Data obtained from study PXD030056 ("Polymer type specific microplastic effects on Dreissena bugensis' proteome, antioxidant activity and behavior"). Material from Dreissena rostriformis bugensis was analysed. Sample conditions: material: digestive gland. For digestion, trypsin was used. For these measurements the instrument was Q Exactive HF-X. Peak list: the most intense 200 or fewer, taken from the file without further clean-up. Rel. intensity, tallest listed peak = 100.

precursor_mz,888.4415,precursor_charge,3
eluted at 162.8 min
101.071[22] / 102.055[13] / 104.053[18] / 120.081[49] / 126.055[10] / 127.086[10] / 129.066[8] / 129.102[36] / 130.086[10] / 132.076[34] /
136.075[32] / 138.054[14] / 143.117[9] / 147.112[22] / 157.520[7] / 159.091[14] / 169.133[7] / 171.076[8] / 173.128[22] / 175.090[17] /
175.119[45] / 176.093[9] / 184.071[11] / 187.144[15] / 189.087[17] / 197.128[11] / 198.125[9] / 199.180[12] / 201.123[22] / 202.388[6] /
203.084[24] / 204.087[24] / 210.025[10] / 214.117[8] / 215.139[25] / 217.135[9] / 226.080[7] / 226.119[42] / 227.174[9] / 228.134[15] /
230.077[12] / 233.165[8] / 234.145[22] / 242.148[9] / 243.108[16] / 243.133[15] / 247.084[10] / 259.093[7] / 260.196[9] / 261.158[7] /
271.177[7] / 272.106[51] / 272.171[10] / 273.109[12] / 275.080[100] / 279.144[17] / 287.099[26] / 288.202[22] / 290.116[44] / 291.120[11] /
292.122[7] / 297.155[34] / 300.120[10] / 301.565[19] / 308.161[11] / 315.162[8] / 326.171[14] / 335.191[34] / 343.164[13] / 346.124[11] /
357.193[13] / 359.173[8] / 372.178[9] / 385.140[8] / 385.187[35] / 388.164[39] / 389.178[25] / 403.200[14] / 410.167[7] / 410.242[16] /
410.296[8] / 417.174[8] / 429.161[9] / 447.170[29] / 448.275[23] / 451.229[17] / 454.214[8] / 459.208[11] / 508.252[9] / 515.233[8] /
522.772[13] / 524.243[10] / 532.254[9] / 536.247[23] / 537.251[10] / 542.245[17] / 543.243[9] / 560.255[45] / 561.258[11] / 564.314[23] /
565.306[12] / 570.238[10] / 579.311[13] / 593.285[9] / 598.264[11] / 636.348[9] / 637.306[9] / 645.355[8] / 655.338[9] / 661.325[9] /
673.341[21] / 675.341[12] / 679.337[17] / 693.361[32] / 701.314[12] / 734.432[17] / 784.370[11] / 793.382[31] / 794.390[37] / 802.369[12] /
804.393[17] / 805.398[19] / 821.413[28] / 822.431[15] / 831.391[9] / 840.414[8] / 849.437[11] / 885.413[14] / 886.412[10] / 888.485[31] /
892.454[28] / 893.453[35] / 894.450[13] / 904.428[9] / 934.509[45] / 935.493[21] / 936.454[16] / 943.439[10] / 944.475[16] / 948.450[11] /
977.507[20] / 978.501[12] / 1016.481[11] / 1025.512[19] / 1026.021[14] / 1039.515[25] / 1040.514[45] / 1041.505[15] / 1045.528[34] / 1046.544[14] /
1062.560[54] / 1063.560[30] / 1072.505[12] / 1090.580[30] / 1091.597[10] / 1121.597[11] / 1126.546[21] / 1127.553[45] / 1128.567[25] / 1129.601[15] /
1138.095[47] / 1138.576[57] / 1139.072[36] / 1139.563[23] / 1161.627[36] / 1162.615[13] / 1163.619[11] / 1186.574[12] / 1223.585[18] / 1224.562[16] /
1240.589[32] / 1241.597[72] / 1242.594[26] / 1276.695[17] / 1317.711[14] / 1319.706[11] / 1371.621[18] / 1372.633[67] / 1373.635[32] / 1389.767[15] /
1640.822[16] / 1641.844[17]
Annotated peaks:
m/z 147.112: y1 +K
m/z 234.145: y2 +S
m/z 335.191: y3 +T
m/z 448.275: y4 +L
m/z 579.311: y5 +M
m/z 693.361: y6 +N
m/z 821.413: y7 +Q
m/z 934.509: y8 +L
m/z 1062.560: y9 +Q
m/z 1161.627: y10 +V
m/z 645.355: y11^2+ +Q
m/z 189.087: b2 +TS
m/z 447.170: b4 +EE
m/z 560.255: b5 +L
m/z 673.341: b6 +I
m/z 802.369: b7 +E
m/z 129.102: y1-18
m/z 130.086: y1-17
m/z 675.341: y6-18
m/z 804.393: y7-17
m/z 1045.528: y9-17
m/z 522.772: y9-18^2+
m/z 636.348: y11-18^2+
m/z 171.076: b2-18
m/z 300.120: b3-18
m/z 429.161: b4-18
m/z 542.245: b5-18
m/z 655.338: b6-18
m/z 784.370: b7-18
m/z 885.413: b8-18
m/z 1127.553: b10-18
m/z 346.124: int(SEE)
m/z 359.173: int(NML)
m/z 372.178: int(EEL)
m/z 459.208: int(SEEL)
m/z 101.071: Imm-Q
m/z 102.055: Imm-E
m/z 104.053: Imm-M
m/z 561.258: b5 isotope
m/z 886.412: b8-18 isotope
m/z 1063.560: y9 isotope
Likeliest peptide: TSEELIETLEDNQVQLQNMLTSK [99%]
Molecular formula: C111H187N29O44S | Intensity explained: 24% | Bonds covered: 16 of 22 | Neutral mass: 2662.303 Da
Probably mixed in: AMSIMNSFVNDIFER, 2+, precursor 887.42. Ions: y1 175.119, b2 203.084, b3 290.116, b4 403.200, y3 451.229, y4 564.314, y5 679.337, y6 793.382, y7 892.454, y8 1039.515, y9 1126.546, y10 1240.589